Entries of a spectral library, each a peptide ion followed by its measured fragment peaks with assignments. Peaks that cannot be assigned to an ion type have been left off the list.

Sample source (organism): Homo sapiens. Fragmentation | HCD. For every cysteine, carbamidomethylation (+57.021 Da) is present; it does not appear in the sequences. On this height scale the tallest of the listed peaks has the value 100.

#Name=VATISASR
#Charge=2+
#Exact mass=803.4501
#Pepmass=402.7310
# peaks
143.117  41 "a2"
158.092  5 "y1-17"
171.111  37 "b2"
175.118  9 "y1"
187.143  36 "TI-28 internal"
215.139  5 "TI internal"
272.160  9 "b3"
308.673  14 "y6-18(2+)"
333.188  6 "y3"
344.191  28 "y7-18(2+)"
420.218  97 "y4"
533.300  26 "y5"
616.335  8 "y6-18"
634.348  100 "y6"
687.380  9 "y7-18"
705.388  38 "y7"
Match probability: 0.99

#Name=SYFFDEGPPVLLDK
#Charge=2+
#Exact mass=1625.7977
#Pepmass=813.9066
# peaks
130.087  9 "y1-17"
136.076  30 "Y immonium"
147.113  14 "y1"
155.081  9 "GP internal"
167.118  2 "PP-28 internal"
169.133  6 "PV-28 internal"
195.113  4 "PP internal"
197.128  8 "PV internal"
223.107  100 "a2"
235.106  4 "FD-28 internal"
244.130  4 "y2-18"
245.076  4 "DE internal"
251.102  32 "b2"
252.135  7 "GPP internal"
262.140  18 "y2"
263.103  7 "FD internal"
266.114  5 "EGP-18 internal"
267.149  17 "FF-28 internal"
283.144  5 "YF-28 internal"
284.124  3 "EGP internal"
294.181  16 "PPV internal"
295.145  3 "FF internal"
302.097  6 "DEG internal"
310.211  7 "PVL internal"
311.139  3 "YF internal"
351.204  7 "GPPV internal"
375.224  9 "y3"
398.172  3 "b3"
399.153  3 "DEGP internal"
407.266  12 "PPVL internal"
410.169  4 "FFD internal"
488.309  11 "y4"
520.349  5 "PPVLL internal"
538.324  2 "PVLLD internal"
635.378  8 "PPVLLD internal"
684.430  6 "y6"
781.481  12 "y7"
838.504  6 "y8"
Match probability: 0.99

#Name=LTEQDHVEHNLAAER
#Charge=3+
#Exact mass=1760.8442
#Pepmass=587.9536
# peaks
110.071  90 "H immonium"
175.118  39 "y1"
187.143  57 "a2"
197.127  19 "b2-18"
203.101  10 "TE-28 internal"
209.138  9 "HV-28 internal"
215.138  23 "b2"
231.096  10 "TE internal"
237.133  11 "HV internal"
253.091  12 "DH internal"
326.169  11 "b3-18"
375.197  33 "y3"
446.233  100 "y4"
519.764  11 "y9(2+)"
550.259  17 "y14(3+)"
559.320  65 "y5"
582.277  19 "prec-17(3+)"
602.265  12 "b10(2+)"
645.815  34 "y11(2+)"
646.313  45 "y11(2+)+i"
673.357  60 "y6"
701.331  59 "y12-17(2+)"
709.836  41 "y12(2+)"
765.354  53 "y13-18(2+)"
774.354  69 "y13(2+)"
810.421  42 "y7"
816.366  15 "y14-17(2+)"
824.876  94 "y14(2+)"
939.461  85 "y8"
952.435  17 "b8"
1038.530  55 "y9"
Match probability: 0.99